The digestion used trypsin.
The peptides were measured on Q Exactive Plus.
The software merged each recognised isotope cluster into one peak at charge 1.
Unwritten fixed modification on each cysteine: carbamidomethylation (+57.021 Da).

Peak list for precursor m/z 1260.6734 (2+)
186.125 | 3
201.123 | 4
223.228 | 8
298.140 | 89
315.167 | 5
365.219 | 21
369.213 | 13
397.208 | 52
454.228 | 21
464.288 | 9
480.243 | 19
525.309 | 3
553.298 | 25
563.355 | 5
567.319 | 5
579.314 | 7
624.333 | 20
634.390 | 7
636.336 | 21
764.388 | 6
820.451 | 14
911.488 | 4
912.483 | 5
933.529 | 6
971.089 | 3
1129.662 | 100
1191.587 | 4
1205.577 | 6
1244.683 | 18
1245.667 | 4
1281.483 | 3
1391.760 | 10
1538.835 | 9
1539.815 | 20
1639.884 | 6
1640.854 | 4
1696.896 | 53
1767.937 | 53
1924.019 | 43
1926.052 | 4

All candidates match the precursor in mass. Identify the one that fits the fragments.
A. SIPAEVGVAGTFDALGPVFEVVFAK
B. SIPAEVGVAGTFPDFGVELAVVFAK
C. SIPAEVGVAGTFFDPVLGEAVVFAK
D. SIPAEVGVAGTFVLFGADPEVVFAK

Select C (SIPAEVGVAGTFFDPVLGEAVVFAK). b and y ions matched: 12 for A, 13 for B, 16 for C and 12 for D.

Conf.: 99%
Fragment ions: 365.219 (y3); 464.288 (y4); 563.355 (y5); 634.390 (y6); 820.451 (y8); 933.529 (y9); 1129.662 (y11); 1244.683 (y12); 1391.760 (y13); 1538.835 (y14); 1639.884 (y15); 1696.896 (y16); 1767.937 (y17); 1924.019 (y19); 201.123 (b2); 369.213 (b4); 480.243 (b5-H2O); 579.314 (b6-H2O); 636.336 (b7-H2O); 298.140 (internal PAE); 397.208 (internal PAEV); 454.228 (internal PAEVG); 553.298 (internal PAEVGV)